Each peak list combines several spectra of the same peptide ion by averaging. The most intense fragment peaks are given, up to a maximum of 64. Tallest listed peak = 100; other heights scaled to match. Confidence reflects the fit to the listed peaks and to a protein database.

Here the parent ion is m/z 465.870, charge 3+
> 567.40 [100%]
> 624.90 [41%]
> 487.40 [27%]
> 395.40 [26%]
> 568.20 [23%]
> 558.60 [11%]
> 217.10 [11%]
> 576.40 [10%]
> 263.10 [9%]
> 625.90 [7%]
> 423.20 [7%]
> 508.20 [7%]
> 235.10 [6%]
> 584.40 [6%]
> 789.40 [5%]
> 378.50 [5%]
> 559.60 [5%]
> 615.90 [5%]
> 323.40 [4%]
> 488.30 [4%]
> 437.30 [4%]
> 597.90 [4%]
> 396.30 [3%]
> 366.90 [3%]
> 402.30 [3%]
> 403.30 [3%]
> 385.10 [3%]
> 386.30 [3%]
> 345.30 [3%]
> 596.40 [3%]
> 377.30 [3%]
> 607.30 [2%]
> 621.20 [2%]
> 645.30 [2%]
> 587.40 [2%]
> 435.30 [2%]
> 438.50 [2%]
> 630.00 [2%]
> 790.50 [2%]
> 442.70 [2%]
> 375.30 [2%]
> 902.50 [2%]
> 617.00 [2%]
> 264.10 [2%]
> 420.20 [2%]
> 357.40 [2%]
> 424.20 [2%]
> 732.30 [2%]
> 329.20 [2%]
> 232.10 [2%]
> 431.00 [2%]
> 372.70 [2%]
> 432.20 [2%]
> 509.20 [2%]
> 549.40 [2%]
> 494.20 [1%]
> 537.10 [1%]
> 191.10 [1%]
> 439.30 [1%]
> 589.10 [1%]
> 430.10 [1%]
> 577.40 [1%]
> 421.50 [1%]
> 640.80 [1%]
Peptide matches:
1. FDC(cam)ALGSHAMMR, probability 0.99
Modifications: carbamidomethylation on C3
Elemental formula: C57H90N18O17S3
Protein's organism: Escherichia coli
Residues whose order the peaks leave open: M10-R12
Identified fragments: 437.30 -> y3, 508.20 -> y4, 645.30 -> y5, 366.90 -> y6^2+, 789.40 -> y7, 395.40 -> y7^2+, 902.50 -> y8, 487.40 -> y9^2+, 567.40 -> y10^2+, 624.90 -> y11^2+, 263.10 -> b2, 423.20 -> b3, 607.30 -> b5, 235.10 -> a2, 558.60 -> y10-H2O^2+ or y10-NH3^2+, 424.20 -> b3 isotope, 509.20 -> y4 isotope, 790.50 -> y7 isotope

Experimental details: The sample was prepared from Escherichia coli. Fragment ions were generated by CID. Low-resolution MS/MS; allow 0.5 m/z on fragment masses.